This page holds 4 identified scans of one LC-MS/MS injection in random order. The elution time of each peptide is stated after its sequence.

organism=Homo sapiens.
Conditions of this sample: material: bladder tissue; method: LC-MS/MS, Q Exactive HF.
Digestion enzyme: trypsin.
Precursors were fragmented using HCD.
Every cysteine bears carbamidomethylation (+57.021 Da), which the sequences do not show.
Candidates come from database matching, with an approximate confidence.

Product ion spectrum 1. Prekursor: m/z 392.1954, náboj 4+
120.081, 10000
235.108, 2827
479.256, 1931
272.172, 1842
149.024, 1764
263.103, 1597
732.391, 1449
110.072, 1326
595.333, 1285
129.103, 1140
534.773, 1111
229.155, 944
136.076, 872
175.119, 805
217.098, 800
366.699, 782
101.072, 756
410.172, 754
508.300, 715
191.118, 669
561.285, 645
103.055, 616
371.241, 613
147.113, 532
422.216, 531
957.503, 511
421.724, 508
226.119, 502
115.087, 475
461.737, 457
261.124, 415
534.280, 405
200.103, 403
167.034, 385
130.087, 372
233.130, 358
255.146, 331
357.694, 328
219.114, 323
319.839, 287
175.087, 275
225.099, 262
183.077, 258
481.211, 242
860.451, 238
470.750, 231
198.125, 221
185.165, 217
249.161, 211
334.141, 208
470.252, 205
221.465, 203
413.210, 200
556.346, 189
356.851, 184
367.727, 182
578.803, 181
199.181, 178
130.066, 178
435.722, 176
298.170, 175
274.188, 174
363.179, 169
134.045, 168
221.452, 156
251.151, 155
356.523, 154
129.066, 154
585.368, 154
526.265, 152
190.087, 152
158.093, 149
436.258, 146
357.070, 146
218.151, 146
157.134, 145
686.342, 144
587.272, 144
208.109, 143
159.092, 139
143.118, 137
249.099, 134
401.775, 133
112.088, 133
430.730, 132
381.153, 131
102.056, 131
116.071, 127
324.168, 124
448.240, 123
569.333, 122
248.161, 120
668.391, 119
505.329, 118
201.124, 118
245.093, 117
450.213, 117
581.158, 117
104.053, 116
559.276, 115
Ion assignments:
- 175.119: y1
- 272.172: y2
- 371.241: y3
- 508.300: y4
- 595.333: y5
- 298.170: y5++
- 732.391: y6
- 366.699: y6++
- 860.451: y7
- 430.730: y7++
- 957.503: y8
- 479.256: y8++
- 319.839: y8+++
- 578.803: y10++
- 263.103: b2
- 410.172: b3
- 481.211: b4
- 158.093: y1-NH3
- 255.146: y2-NH3
- 357.694: y6-H2O++
- 421.724: y7-H2O++
- 422.216: y7-NH3++
- 470.252: y8-H2O++
- 534.280: y9-H2O++
- 534.773: y9-NH3++
- 245.093: b2-H2O
- 235.108: a2
- 191.118: int. FA-CO
- 198.125: int. QP-CO
- 200.103: int. AQ
- 219.114: int. FA
- 225.099: int. HS
- 226.119: int. QP
- 324.168: int. SHV
- 334.141: int. DFA
- 363.179: int. PQH
- 450.213: int. PQHS
- 587.272: int. PQHSH
- 686.342: int. PQHSHV
- 101.072: immonium Q
- 110.072: immonium H
- 112.088: immonium R-NH3
- 120.081: immonium F
- 470.750: y8-H2O++ 13C
ID: FDFAQPQHSHVPR (confidence 99%)
RT (min): 40.0

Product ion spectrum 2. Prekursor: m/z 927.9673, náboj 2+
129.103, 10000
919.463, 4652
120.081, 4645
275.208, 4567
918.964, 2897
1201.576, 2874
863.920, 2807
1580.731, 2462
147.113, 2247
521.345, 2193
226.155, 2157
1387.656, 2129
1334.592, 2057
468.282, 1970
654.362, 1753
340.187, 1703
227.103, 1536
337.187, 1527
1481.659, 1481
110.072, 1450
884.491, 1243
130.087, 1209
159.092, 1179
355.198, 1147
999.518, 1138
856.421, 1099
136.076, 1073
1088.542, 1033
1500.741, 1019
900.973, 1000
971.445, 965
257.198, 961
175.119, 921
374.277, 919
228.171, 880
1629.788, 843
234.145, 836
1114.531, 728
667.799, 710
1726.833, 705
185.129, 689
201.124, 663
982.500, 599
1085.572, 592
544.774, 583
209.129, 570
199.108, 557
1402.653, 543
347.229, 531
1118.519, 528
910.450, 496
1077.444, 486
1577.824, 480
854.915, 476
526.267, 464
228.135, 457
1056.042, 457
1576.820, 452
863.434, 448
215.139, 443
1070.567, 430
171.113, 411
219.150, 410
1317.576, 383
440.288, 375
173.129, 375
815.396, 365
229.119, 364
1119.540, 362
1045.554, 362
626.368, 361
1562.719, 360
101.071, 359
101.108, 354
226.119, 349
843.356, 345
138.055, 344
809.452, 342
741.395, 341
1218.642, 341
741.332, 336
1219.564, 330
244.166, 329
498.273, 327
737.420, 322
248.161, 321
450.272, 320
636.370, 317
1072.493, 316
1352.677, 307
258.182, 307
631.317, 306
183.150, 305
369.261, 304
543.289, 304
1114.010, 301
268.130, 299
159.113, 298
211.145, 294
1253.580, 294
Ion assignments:
- 147.113: y1
- 275.208: y2
- 374.277: y3
- 521.345: y4
- 636.370: y5
- 737.420: y6
- 884.491: y7
- 999.518: y8
- 1201.576: y10
- 1387.656: y11
- 1500.741: y12
- 1629.788: y13
- 815.396: y13++
- 1726.833: y14
- 863.920: y14++
- 226.155: b2
- 355.198: b3
- 468.282: b4
- 654.362: b5
- 741.395: b6
- 856.421: b7
- 971.445: b8
- 1118.519: b9
- 1219.564: b10
- 1334.592: b11
- 667.799: b11++
- 1481.659: b12
- 741.332: b12++
- 1580.731: b13
- 854.915: b14++
- 129.103: y1-H2O
- 130.087: y1-NH3
- 257.198: y2-H2O
- 258.182: y2-NH3
- 209.129: b2-NH3
- 337.187: b3-H2O
- 450.272: b4-H2O
- 1317.576: b11-NH3
- 1562.719: b13-H2O
- 101.108: a1
- 440.288: a4
- 626.368: a5
- 918.964: parent-H2O++
- 919.463: parent-NH3++
- 199.108: int. PE-CO
- 227.103: int. PE
- 228.171: int. VK
- 340.187: int. PEL
- 526.267: int. PELW
- 120.081: immonium F
- 159.092: immonium W
ID: KPELWSDDFTDFVKK (confidence 99%)
RT (min): 74.1

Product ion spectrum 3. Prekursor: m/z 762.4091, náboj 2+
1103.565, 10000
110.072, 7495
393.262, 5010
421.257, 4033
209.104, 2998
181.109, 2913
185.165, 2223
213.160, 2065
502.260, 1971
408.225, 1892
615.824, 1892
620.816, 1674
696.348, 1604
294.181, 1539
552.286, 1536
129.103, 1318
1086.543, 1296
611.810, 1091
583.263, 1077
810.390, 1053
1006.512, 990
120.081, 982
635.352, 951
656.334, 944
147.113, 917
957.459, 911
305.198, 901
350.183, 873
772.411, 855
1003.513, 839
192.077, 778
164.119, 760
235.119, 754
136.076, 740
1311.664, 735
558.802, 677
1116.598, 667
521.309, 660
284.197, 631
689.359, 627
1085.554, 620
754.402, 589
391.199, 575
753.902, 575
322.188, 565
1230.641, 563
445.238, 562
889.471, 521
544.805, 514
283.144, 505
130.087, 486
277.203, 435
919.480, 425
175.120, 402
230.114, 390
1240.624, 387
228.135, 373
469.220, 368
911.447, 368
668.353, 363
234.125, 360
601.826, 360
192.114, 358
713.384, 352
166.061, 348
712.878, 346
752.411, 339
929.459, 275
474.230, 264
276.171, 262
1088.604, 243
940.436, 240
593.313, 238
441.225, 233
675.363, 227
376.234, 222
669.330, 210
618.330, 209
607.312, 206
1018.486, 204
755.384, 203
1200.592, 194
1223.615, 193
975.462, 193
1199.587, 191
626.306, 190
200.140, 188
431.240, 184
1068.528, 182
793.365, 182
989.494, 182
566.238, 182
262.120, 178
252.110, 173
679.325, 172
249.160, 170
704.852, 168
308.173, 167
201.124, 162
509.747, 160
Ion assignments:
- 147.113: y1
- 294.181: y2
- 408.225: y3
- 521.309: y4
- 635.352: y5
- 772.411: y6
- 919.480: y7
- 1006.512: y8
- 1103.565: y9
- 552.286: y9++
- 1240.624: y10
- 620.816: y10++
- 1311.664: y11
- 656.334: y11++
- 712.878: y12++
- 213.160: b2
- 284.197: b3
- 421.257: b4
- 752.411: b7
- 889.471: b8
- 445.238: b8++
- 1003.513: b9
- 502.260: b9++
- 1116.598: b10
- 558.802: b10++
- 1230.641: b11
- 615.824: b11++
- 689.359: b12++
- 129.103: y1-H2O
- 130.087: y1-NH3
- 276.171: y2-H2O
- 391.199: y3-NH3
- 618.330: y5-NH3
- 755.384: y6-NH3
- 989.494: y8-NH3
- 1085.554: y9-H2O
- 1086.543: y9-NH3
- 611.810: y10-H2O++
- 607.312: b11-NH3++
- 185.165: a2
- 393.262: a4
- 1088.604: a10
- 753.902: parent-NH3++
- 181.109: int. AH-CO
- 200.140: int. NI-CO
- 209.104: int. AH
- 228.135: int. NI
- 234.125: int. NF-CO
- 235.119: int. HP
- 252.110: int. HN
- 262.120: int. NF
- 322.188: int. IAH
- 469.220: int. HPSF
- 583.263: int. PSFHN
- 696.348: int. PSFHNI
- 110.072: immonium H
- 120.081: immonium F
- 713.384: y12++ 13C
- 754.402: parent-NH3++ 13C
ID: VIAHPSFHNINFK (confidence 99%)
RT (min): 48.8

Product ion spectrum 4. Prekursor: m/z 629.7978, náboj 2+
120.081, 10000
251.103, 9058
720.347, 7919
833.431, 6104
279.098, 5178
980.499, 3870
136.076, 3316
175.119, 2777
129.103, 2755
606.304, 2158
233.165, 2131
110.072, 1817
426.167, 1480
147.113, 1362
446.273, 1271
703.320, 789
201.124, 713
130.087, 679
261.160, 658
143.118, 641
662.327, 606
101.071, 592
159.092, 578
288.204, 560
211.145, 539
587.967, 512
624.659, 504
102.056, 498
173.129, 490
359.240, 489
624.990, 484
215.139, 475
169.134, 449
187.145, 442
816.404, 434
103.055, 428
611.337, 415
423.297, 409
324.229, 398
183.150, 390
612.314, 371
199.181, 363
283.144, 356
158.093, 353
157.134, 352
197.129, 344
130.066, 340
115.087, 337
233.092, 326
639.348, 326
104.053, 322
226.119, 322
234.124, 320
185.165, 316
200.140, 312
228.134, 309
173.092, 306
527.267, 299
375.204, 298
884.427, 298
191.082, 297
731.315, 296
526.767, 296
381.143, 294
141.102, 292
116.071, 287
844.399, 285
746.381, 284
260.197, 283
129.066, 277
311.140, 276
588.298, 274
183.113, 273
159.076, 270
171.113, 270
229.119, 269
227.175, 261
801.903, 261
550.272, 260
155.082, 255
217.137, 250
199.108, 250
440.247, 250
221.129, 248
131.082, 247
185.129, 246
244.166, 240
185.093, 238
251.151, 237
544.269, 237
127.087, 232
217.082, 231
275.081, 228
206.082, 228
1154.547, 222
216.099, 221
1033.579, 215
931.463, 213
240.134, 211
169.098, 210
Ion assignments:
- 175.119: y1
- 288.204: y2
- 359.240: y3
- 446.273: y4
- 606.304: y5
- 720.347: y6
- 833.431: y7
- 980.499: y8
- 279.098: b2
- 426.167: b3
- 158.093: y1-NH3
- 588.298: y5-H2O
- 703.320: y6-NH3
- 816.404: y7-NH3
- 251.103: a2
- 131.082: int. SA-CO
- 157.134: int. AL-CO
- 159.076: int. SA
- 185.129: int. AL
- 200.140: int. LN-CO
- 228.134: int. LN
- 233.165: int. FL-CO
- 261.160: int. FL
- 275.081: int. NC
- 283.144: int. YF-CO
- 311.140: int. YF
- 375.204: int. FLN
- 120.081: immonium F
- 136.076: immonium Y
ID: DYFLNCSALR (confidence 99%)
RT (min): 65.2